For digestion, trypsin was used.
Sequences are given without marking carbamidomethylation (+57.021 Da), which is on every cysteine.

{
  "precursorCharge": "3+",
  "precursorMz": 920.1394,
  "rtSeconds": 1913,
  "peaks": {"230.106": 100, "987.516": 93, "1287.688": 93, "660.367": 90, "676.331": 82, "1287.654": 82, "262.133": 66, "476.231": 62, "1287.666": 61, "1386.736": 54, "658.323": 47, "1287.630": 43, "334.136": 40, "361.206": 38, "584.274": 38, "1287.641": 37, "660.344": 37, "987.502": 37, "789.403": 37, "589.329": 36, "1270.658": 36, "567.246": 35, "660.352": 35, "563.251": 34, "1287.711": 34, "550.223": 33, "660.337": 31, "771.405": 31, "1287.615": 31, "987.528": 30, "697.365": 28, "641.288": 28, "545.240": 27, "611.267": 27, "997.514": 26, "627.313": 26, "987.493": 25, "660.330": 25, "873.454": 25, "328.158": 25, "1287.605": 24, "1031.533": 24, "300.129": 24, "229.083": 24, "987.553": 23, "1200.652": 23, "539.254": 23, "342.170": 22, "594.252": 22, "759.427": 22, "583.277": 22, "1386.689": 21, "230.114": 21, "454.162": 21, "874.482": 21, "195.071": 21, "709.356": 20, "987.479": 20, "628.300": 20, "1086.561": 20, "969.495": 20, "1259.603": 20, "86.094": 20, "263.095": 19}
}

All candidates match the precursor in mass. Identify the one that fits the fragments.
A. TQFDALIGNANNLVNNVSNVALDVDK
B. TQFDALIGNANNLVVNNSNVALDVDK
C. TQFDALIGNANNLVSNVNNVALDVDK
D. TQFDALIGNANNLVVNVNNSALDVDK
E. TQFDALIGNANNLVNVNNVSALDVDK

Candidate C, TQFDALIGNANNLVSNVNNVALDVDK.

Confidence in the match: 0.99
What each peak is:
| m/z | ion |
|---|---|
| 361.206 | y3 |
| 476.231 | y4 |
| 589.329 | y5 |
| 660.352 | y6 |
| 759.427 | y7 |
| 873.454 | y8 |
| 987.516 | y9 |
| 1086.561 | y10 |
| 1287.654 | y12 |
| 1386.736 | y13 |
| 230.114 | b2 |
| 563.251 | b5 |
| 676.331 | b6 |
| 789.403 | b7 |
| 1031.533 | b10 |
| 1259.603 | b12 |
| 230.106 | y4-NH3++ |
| 969.495 | y9-H2O |
| 545.240 | b5-H2O |
| 658.323 | b6-H2O |
| 771.405 | b7-H2O |
| 300.129 | internal NAN |
| 86.094 | imm L/I |